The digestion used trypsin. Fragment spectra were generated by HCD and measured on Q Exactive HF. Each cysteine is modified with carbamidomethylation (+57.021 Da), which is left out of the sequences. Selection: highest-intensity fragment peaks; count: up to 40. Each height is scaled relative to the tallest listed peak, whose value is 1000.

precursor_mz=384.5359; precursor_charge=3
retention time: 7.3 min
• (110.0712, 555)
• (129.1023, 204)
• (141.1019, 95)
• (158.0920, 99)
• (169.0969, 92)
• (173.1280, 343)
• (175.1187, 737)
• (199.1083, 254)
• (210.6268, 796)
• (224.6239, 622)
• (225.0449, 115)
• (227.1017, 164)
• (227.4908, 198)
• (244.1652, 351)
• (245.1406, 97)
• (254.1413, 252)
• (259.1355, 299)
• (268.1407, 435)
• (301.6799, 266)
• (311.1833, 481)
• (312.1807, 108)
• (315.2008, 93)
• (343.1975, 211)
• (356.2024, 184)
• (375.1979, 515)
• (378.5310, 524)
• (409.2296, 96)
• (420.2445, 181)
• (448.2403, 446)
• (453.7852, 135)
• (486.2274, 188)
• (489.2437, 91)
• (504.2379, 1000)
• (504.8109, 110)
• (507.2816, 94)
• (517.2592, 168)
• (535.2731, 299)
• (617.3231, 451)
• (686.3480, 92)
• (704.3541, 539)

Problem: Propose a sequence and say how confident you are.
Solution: RPGHSLEAER
Conf.: 99%
Lower-ranked matches: none

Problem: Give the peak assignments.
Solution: immonium H 110.0712, y1-NH3 158.0920, y1 175.1187, b4²⁺ 224.6239, b5-H2O²⁺ 259.1355, b5²⁺ 268.1407, b3 311.1833, y3 375.1979, prec-H2O³⁺ 378.5310, a4 420.2445, b4 448.2403, y4-H2O 486.2274, b9²⁺ 489.2437, y4 504.2379, a5 507.2816, b5-H2O 517.2592, b5 535.2731, y5 617.3231, y6-H2O 686.3480, y6 704.3541